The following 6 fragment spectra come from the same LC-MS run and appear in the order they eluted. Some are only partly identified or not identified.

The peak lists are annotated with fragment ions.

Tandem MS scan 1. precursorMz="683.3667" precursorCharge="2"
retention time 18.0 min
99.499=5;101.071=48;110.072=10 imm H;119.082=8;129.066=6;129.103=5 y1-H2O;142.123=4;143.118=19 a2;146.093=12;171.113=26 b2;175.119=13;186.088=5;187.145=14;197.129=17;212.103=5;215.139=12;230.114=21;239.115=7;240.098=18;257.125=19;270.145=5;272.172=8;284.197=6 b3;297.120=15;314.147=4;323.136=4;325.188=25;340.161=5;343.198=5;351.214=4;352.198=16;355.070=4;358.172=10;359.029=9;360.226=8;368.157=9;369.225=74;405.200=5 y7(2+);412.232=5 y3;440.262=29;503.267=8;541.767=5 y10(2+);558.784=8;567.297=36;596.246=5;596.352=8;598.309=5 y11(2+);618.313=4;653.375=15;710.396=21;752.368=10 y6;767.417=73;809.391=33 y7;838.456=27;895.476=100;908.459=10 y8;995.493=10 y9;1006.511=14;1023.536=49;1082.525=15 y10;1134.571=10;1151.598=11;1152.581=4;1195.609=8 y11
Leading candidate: AVLSSVGPNEAH(+57.02)K
Match confidence: 70%

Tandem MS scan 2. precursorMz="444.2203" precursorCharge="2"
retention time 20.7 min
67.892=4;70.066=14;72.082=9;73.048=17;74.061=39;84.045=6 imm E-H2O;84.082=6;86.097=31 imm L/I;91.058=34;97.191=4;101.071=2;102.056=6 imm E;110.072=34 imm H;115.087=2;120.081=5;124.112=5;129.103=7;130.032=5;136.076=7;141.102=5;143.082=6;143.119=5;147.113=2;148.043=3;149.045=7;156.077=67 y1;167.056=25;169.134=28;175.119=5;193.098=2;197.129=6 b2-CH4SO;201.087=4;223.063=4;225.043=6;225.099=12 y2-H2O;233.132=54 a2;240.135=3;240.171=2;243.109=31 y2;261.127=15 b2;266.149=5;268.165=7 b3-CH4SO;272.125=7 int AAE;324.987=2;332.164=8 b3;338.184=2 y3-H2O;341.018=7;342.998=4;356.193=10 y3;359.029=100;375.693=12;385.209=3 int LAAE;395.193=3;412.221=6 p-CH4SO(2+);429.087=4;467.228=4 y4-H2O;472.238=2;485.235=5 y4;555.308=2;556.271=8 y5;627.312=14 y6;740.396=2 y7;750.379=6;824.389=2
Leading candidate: M(+15.99)LAAELSH
Match confidence: 99%
Modifications: oxidation on M1; Intensity explained: 45%; Backbone bonds with an ion: 7 of 7; Stretches of unproven order: none

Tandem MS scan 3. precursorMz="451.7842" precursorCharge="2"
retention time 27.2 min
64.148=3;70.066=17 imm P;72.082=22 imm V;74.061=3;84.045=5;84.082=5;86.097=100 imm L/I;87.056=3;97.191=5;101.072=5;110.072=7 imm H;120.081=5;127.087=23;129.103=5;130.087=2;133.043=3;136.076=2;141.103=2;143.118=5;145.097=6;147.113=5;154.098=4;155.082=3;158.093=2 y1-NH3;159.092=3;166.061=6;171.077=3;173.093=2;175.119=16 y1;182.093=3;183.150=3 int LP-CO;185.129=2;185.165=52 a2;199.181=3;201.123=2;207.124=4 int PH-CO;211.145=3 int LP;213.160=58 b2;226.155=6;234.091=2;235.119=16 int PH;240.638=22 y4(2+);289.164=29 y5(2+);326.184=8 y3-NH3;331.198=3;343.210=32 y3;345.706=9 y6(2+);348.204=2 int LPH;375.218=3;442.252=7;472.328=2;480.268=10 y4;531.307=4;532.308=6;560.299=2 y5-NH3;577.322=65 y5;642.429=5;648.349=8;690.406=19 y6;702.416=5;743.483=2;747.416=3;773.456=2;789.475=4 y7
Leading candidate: LVLPHPAR
Match confidence: 99%
Modifications: none; Intensity explained: 74%; Backbone bonds with an ion: 6 of 7; Stretches of unproven order: P6-A7

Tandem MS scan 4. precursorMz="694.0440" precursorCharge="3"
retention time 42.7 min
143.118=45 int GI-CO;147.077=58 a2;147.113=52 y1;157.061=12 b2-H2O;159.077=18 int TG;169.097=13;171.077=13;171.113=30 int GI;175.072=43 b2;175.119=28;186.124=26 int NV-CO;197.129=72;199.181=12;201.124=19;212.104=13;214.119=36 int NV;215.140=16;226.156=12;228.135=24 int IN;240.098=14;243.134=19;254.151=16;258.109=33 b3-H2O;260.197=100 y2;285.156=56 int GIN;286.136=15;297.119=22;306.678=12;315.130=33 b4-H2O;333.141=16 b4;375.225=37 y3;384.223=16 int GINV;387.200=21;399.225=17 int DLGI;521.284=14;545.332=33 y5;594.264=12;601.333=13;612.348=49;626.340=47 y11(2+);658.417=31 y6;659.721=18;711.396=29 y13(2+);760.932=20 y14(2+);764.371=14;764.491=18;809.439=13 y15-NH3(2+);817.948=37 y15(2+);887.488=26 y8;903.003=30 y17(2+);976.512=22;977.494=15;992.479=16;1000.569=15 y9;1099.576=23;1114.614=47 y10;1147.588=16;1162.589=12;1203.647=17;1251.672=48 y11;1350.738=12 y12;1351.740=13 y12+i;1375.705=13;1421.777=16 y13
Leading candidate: SSTGINVAVHNLNDLGIDIK
Match confidence: 99%
Modifications: none; Intensity explained: 64%; Backbone bonds with an ion: 16 of 19; Stretches of unproven order: N13-D14, G16-I17

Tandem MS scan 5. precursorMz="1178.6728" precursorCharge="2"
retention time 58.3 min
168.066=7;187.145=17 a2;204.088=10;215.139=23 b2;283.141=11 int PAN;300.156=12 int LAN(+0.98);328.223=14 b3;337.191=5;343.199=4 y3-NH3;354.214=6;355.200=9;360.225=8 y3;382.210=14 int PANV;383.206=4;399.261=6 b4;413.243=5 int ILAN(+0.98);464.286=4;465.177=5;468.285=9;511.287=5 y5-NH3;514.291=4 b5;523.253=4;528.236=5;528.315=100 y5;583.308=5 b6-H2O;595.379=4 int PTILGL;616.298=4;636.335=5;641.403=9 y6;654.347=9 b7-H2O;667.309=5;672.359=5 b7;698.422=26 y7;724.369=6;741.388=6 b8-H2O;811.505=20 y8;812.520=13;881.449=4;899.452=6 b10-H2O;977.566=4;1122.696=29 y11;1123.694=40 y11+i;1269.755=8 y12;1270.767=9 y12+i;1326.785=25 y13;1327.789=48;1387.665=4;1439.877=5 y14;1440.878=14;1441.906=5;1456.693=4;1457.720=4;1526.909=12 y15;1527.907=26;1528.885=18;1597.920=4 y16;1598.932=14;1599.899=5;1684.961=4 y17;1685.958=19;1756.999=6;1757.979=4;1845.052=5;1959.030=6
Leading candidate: TILAN(+0.98)SASASIGFPTILGLPANVK
Match confidence: 99%
Modifications: deamidation on N5; Intensity explained: 61%; Backbone bonds with an ion: 16 of 23; Stretches of unproven order: T1-I2, S6-A7, P14-I16, P20-A21, N22-K24

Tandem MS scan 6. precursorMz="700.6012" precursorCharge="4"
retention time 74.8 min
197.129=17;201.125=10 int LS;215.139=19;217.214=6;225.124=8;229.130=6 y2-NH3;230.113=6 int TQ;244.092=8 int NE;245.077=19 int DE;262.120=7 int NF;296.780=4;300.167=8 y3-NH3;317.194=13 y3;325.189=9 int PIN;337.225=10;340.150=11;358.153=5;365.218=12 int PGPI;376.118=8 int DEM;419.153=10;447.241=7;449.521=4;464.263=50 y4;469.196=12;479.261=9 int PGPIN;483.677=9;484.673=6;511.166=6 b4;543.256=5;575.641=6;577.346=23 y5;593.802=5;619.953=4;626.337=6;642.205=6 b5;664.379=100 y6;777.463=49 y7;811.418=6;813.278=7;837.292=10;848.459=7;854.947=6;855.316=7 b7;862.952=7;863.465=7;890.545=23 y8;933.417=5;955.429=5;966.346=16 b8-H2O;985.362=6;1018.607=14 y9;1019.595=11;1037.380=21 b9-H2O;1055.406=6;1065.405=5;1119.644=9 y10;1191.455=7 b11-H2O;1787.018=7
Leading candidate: ELDEMVNEAPGPINFTQLLSLFAAR with an aluminium ion in place of three protons (+23.958 Da) (unlocalised)
Match confidence: 90%

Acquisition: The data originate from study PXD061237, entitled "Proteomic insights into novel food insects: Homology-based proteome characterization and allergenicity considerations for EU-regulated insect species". Sample details: material: dried whole insect powder. Peptides were generated by digestion with trypsin. What were the spectra measured on? Q Exactive HF.